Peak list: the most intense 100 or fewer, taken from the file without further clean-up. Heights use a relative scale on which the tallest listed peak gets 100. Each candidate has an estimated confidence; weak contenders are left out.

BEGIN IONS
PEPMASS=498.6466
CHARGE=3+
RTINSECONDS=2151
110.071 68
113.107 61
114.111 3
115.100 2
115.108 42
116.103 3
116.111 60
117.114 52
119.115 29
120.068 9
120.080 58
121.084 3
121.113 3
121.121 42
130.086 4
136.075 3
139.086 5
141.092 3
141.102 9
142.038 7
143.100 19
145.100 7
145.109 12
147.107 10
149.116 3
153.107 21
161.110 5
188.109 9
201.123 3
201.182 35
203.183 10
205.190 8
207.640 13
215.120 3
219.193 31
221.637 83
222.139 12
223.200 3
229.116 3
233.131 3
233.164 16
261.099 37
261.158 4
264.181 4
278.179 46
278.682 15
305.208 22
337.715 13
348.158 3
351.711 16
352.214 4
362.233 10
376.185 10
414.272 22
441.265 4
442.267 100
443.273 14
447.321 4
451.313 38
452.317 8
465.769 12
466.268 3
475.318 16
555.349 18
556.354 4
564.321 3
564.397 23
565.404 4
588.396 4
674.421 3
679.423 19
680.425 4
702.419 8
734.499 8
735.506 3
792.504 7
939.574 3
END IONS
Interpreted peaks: 451.313 is y1 +K[+304.2054] | 564.397 is y2 +L | 679.423 is y3 +D | 792.504 is y4 +I | 939.574 is y5 +F | 442.267 is b1 +[+304.2054]-H | 221.637 is b1^2+ | 555.349 is b2 +L | 278.179 is b2^2+ | 702.419 is b3 +F | 351.711 is b3^2+ | 465.769 is b5^2+ +ID | 414.272 is a1 | 674.421 is a3 | 201.123 is int. ID-28 | 229.116 is int. ID | 233.164 is int. LF-28 | 261.158 is int. LF | 376.185 is int. FID | 110.071 is imm H | 305.208 is cleaved tag | 113.107 is tag reporter | 114.111 is tag reporter | 115.108 is tag reporter | 116.103 is tag reporter | 116.111 is tag reporter | 117.114 is tag reporter | 119.115 is tag reporter | 121.113 is tag reporter | 121.121 is tag reporter | 222.139 is b1^2+ M+1 | 278.682 is b2^2+ M+1 | 352.214 is b3^2+ M+1 | 443.273 is b1 M+1 | 452.317 is y1 M+1 | 466.268 is b5^2+ M+1 | 556.354 is b2 M+1 | 565.404 is y2 M+1 | 680.425 is y3 M+1
Candidate: [+304.2054]-HLFIDLK[+304.2054]
How sure: 99%
Modifications: an iTRAQ 8-plex tag on the N-terminus and an iTRAQ 8-plex tag on K7 | Calculated mass: 1492.9227 Da | Explained intensity: 69% | Bond coverage: 6 of 6 | Protein: Complement C3 (Q6UAQ6) | Observed mass: 1492.918 Da | Order not shown by the fragments: none

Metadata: Enzymatic digestion was performed using trypsin. Run on Q Exactive.